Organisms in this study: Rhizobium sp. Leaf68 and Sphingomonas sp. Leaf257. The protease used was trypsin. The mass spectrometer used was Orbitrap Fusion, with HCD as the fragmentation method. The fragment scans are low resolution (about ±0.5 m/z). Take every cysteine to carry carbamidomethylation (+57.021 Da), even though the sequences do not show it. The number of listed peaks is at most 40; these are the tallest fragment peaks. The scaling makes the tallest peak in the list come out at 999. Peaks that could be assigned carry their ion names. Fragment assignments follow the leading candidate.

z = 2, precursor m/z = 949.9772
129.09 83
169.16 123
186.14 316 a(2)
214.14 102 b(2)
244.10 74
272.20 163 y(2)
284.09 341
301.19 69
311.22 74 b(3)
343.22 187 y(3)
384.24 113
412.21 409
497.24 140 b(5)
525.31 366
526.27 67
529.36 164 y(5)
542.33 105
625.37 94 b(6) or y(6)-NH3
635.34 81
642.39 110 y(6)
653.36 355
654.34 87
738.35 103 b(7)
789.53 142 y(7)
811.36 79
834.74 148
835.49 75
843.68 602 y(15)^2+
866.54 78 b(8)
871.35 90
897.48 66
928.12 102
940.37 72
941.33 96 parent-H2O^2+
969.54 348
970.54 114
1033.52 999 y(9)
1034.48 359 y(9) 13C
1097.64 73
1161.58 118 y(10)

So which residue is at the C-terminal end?
It is arginine (R).

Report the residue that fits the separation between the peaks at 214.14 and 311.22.
The spacing of 97.08 matches proline (P), whose residue mass is 97.05.

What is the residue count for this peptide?
The peptide is 17 residues long.

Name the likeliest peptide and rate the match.
1. NVPADQIQPFM[Oxidation]LGEAPR (high)

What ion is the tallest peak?
You are looking at y(9) at m/z 1033.52, which corresponds to the last 9 residues (PFMLGEAPR), charge 1+.

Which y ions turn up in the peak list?
y2, y3, y5, y6, y7, y9, y10 and y15.

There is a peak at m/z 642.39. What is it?
m/z 642.39 is y(6): the last 6 residues (LGEAPR), charge 1+.